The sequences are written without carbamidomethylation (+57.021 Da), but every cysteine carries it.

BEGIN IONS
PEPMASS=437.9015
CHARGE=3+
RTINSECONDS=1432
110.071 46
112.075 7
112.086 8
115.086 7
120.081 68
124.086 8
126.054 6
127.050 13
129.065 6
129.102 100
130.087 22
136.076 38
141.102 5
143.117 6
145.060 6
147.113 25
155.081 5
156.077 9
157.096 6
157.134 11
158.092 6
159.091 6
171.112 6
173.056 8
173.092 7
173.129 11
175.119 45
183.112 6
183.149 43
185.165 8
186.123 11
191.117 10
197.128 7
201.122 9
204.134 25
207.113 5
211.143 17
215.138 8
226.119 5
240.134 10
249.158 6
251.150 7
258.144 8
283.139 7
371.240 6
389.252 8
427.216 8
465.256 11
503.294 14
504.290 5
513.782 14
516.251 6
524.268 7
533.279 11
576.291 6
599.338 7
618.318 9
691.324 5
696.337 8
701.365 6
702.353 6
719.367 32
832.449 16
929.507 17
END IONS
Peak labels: 147.113 [y1 +K], 204.134 [y2 +G], 389.252 [y4 +GK], 503.294 [y5 +N], 618.318 [y6 +D], 719.367 [y7 +T], 832.449 [y8 +L], 929.507 [y9 +P], 465.256 [y9++], 513.782 [y10++ +P], 173.056 [b2 +GD], 129.102 [y1-H2O], 130.087 [y1-NH3], 186.123 [y2-H2O], 371.240 [y4-H2O], 701.365 [y7-H2O], 145.060 [a2], 258.144 [a3], 427.216 [PLTD internal], 524.268 [PPLTD internal]
Possible identities:
  GDIPPLTDNGKGK: 0.99
Modified residues: none
Formula: C56H94N16O20
Calculated monoisotopic mass: 1310.6830 Da
Precursor error: -0.3 ppm
Bond coverage: 10 of 12
Residues whose order the peaks leave open: G1-D2, G10-K11

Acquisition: Conditions of this sample: run type: standard. Which fragmentation method? HCD. No biological sample was used; the peptides were synthesised.